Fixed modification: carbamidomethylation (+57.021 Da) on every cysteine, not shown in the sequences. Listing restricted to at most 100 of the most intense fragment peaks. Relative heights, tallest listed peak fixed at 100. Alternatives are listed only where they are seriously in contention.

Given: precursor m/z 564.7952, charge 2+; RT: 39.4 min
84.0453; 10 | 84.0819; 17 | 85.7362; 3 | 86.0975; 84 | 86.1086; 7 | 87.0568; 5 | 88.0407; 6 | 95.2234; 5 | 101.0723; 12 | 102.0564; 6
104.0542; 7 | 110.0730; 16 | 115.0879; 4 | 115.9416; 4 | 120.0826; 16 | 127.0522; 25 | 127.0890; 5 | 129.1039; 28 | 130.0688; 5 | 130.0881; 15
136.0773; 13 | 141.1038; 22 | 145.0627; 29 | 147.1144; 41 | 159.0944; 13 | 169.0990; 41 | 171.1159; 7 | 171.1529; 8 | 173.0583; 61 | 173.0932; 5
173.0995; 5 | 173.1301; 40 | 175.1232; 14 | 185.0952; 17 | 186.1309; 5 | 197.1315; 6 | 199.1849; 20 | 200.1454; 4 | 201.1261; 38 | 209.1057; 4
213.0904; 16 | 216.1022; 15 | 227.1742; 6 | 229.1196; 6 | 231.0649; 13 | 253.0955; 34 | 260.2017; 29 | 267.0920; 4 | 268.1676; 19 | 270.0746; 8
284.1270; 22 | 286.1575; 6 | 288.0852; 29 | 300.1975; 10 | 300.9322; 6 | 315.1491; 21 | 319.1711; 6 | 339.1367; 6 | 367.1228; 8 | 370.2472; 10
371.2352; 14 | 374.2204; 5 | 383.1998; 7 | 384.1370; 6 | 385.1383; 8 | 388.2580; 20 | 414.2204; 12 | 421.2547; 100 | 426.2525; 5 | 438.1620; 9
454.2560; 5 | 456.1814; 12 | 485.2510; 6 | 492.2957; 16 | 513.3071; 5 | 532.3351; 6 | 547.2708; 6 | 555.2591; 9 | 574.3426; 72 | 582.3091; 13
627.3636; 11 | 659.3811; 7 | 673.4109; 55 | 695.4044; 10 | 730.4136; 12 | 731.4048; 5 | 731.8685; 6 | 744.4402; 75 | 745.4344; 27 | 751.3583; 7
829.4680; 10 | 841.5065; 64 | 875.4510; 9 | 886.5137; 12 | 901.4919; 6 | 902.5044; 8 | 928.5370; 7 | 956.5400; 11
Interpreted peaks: imm Q-NH3 at 84.05; imm K-NH3 at 84.08; imm L/I at 86.10; imm D at 88.04; imm Q at 101.07; y1-H2O at 129.10; y1-NH3 at 130.09; PA-CO internal at 141.10; a2 at 145.06; y1 at 147.11; imm W at 159.09; PA internal at 169.10; AV internal at 171.12; b2 at 173.06; DP-CO internal at 185.10; DP internal at 213.09; DD internal at 231.06; y2 at 260.20; PAV internal at 268.17; b3-H2O at 270.07; DPA internal at 284.13; VW internal at 286.16; b3 at 288.09; WQ internal at 315.15; b4-H2O at 367.12; y3-H2O at 370.25; y3-NH3 at 371.24; DPAV internal at 383.20; b4 at 385.14; y3 at 388.26; VWQ internal at 414.22; y7(2+) at 421.25; b5-H2O at 438.16; b5 at 456.18; y4 at 574.34; PAVWQ internal at 582.31; y5 at 673.41; y6 at 744.44; y7 at 841.51; y8 at 956.54
Leading candidate: GDDPAVWQLK (prob. 99%)
Mass error: +13.0 ppm
Matched intensity: 65%
Bond coverage: 8 of 9
Protein: Talin-1 (TLN1, Q9Y490)
Position in protein: 2106-2115
Measured neutral mass: 1127.576 Da
Residues the ladder does not order: G1-D2

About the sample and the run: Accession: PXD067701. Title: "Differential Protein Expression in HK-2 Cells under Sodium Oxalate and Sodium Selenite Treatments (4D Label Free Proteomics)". Sample source (organism): Homo sapiens. The sample: strain: HK-2; material: cells; treatment: sodium oxalate. Enzyme: trypsin. Fragmentation was carried out by HCD, with Q Exactive as the instrument.